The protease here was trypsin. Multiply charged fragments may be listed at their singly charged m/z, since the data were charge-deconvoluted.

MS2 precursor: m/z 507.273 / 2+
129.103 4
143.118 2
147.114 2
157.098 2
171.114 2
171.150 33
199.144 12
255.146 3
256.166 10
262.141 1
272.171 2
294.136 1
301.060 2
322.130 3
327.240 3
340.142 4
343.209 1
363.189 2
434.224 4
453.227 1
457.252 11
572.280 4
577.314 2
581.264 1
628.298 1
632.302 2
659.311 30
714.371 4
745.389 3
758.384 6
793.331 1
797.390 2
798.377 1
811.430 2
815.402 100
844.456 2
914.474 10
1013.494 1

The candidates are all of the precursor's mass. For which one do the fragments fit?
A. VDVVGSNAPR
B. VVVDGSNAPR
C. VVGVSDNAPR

C: VVGVSDNAPR. Per candidate, the matched b and y ions number 4 for A, 6 for B and 10 for C.

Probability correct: 99%
Fragment matches:
mz,ion
815.402,y8
171.150,a2
659.311,y6
199.144,b2
457.252,y4
256.166,b3
914.474,y9
758.384,y7
129.103,int. VG-CO
572.280,y5
255.146,y2-NH3
272.171,y2
157.098,int. VG
797.390,y8-H2O
798.377,y8-NH3
343.209,y3